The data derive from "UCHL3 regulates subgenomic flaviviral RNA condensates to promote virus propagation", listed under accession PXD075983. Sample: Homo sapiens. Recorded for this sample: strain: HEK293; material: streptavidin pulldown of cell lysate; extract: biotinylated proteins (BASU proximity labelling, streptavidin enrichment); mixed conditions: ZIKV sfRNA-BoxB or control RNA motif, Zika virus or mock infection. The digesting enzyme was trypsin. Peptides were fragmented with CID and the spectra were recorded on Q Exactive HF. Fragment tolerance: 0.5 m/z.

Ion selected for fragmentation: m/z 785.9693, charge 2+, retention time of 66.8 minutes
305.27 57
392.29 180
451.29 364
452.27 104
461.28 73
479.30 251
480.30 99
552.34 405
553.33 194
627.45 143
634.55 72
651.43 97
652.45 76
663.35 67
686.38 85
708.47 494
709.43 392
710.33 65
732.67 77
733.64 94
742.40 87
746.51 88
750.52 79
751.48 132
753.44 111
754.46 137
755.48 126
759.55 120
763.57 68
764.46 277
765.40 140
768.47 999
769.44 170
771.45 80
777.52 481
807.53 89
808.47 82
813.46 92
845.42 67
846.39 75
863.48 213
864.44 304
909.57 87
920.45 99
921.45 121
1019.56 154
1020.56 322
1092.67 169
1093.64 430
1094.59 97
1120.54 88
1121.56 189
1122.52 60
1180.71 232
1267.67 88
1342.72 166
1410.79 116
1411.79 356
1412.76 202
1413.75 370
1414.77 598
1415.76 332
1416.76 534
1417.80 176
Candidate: [TMTpro]-SSPSTVGVTK[TMTpro] 99%
Chemical formula: C56[13C]14H121N13[15N]4O22; Monoisotopic mass: 1569.9223 Da; Error: +1.1 ppm; Bond coverage: 8 of 9; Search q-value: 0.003; Protein's organism: Homo sapiens; Neutral mass: 1569.924 Da; Peptide ends: one end was not made by the enzyme; Residues the ladder does not order: P3-S4
Annotated peaks:
m/z 708.47: y4
m/z 552.34: y2
m/z 451.29: y1 or a2
m/z 764.46: b5
m/z 479.30: b2
m/z 863.48: b6
m/z 553.33: y2 isotope
m/z 392.29: b1
m/z 1092.67: y8
m/z 1019.56: b8
m/z 765.40: b5 isotope
m/z 920.45: b7
m/z 480.30: b2 isotope
m/z 651.43: y3
m/z 807.53: y5
m/z 1120.54: b9
m/z 846.39: b6-NH3
m/z 461.28: b2-H2O
m/z 634.55: y3-NH3
m/z 845.42: b6-H2O
m/z 663.35: b4